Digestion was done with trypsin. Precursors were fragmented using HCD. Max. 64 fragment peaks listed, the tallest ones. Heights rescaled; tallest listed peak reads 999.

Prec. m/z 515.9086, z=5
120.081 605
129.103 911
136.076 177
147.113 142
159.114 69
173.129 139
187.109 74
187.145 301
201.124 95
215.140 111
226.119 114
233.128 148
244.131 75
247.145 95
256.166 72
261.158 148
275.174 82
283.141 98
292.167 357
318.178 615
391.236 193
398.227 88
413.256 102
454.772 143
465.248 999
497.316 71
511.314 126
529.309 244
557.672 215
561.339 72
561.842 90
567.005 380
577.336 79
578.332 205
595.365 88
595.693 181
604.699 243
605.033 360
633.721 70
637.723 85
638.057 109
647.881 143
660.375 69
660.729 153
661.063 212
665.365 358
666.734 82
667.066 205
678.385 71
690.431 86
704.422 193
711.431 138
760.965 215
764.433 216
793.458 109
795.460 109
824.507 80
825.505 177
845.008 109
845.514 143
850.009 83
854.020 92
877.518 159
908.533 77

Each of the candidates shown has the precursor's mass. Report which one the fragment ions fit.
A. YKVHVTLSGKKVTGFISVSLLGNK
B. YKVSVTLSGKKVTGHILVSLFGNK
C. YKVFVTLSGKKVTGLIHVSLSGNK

Best fit: B
b and y ions that find a matching peak: 6 for A, 22 for B and 5 for C.

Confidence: very high
Peak annotations: 120.081 imm(F) | 129.103 y1-H2O | 136.076 imm(Y) | 147.113 y1 | 159.114 internal-VS-CO | 173.129 internal-VT-CO | 187.109 internal-VS | 187.145 internal-TL-CO | 201.124 internal-VT | 215.140 internal-TL | 233.128 y4 2+ | 244.131 y2-NH3 | 261.158 y2 | 292.167 b2 | 318.178 y3 | 391.236 b3 | 465.248 y4 | 529.309 b15 3+ | 567.005 b16 3+ | 577.336 b5 | 578.332 y5 | 604.699 b17 3+ | 605.033 b17 3+ M+1 | 637.723 b18 3+ | 638.057 b18 3+ M+1 | 660.375 b6-H2O | 665.365 y6 | 666.734 b19 3+ | 667.066 y19 3+ | 678.385 b6 | 704.422 b20 3+ | 764.433 y7 | 793.458 b15 2+ | 850.009 b16 2+ | 877.518 y8